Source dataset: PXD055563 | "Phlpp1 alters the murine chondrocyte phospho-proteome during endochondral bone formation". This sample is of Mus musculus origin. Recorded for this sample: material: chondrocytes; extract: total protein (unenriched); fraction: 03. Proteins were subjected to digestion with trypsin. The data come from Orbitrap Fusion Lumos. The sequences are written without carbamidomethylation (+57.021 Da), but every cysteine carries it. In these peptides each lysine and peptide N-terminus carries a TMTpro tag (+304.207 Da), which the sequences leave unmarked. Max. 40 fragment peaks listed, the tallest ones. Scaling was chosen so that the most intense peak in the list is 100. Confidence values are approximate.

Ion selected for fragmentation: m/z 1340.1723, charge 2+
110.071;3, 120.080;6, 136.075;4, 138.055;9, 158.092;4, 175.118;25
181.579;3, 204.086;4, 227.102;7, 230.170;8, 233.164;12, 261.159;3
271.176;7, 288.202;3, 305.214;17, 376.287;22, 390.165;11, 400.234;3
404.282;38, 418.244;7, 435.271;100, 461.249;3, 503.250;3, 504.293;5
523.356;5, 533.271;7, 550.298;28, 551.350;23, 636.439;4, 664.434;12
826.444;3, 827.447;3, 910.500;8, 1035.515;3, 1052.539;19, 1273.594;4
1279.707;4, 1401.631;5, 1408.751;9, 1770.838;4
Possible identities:
1) VFIMDSCDELIPEYLN(+0.98)FIR: 99%
Modified residues: deamidation on N16
Precursor error: +0.1 ppm
Matched intensity: 87%
Backbone bonds with an ion: 11 of 18
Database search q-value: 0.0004
Protein: Heat shock protein HSP 90-beta (Hsp90ab1, P11499)
Position in protein: 360-378
Protein's organism: Mus musculus
Precursor neutral mass: 2678.330 Da
Labelled peaks:
* 120.080 = imm(F)
* 136.075 = imm(Y)
* 158.092 = y_1-17
* 175.118 = y_1
* 227.102 = internal PE
* 233.164 = internal FI-28
* 261.159 = internal FI
* 271.176 = y_2-17
* 288.202 = y_2
* 305.214 = cleaved tag
* 376.287 = a_1
* 390.165 = internal PEY
* 404.282 = b_1
* 418.244 = y_3-17
* 435.271 = y_3
* 503.250 = internal IPEY
* 523.356 = a_2
* 533.271 = y_4-17
* 550.298 = y_4
* 551.350 = b_2
* 636.439 = a_3
* 664.434 = b_3
* 826.444 = y_6
* 827.447 = y_6 iso1
* 910.500 = b_5
* 1035.515 = y_8-17
* 1052.539 = y_8
* 1401.631 = b_9